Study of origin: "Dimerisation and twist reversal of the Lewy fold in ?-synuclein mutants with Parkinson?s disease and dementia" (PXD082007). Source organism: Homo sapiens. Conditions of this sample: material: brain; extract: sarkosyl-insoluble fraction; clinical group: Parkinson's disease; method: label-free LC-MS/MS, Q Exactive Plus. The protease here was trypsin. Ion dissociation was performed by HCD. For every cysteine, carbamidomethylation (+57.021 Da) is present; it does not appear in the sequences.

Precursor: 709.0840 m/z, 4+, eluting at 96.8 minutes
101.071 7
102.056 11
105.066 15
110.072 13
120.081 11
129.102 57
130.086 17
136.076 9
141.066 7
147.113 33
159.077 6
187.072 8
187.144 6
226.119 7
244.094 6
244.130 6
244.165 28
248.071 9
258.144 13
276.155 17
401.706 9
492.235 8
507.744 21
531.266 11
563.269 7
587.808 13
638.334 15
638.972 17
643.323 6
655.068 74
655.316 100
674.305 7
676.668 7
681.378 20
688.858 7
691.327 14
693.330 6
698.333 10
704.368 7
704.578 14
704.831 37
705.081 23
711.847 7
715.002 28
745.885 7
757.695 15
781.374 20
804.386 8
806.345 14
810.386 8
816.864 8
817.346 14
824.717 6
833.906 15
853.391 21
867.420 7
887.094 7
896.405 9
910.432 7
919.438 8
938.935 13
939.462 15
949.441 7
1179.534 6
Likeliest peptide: TDCRLRPDIRAMENGEIDQASEEK
Probability correct: 90%
Not ruled out: none
Mods: only the fixed ones
Calculated mass: 2832.3131 Da
Matched intensity: 65%
Bond coverage: 11 of 23
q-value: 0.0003
Protein match: Oxysterol-binding protein-related protein 1 (OSBPL1A, Q9BXW6)
Location: 870-893
Organism: Homo sapiens
Measured neutral mass: 2832.307 Da
Residues whose order the peaks leave open: T1-D2, C3-R6, P7-D8, I9-E16
Fragment annotation:
ion	m/z
Q immonium	101.071
E immonium	102.056
y1-H2O	129.102
y1-NH3	130.086
y1	147.113
y2-H2O	258.144
y2	276.155
b6++	401.706
y4	492.235
b8++	507.744
y5	563.269
b16+++	638.972
y22++++	655.068
y22++++ M+1	655.316
y6-NH3	674.305
b17+++	676.668
y6	691.327
p-H2O++++	704.578
p-NH3++++	704.831
p-NH3++++ M+1	705.081
b18+++	715.002
b19+++	757.695
b20+++	781.374
y7	806.345
b21+++	810.386
b22+++	853.391
b23+++	896.405
y16++	910.432
y8	919.438
b16-NH3++	949.441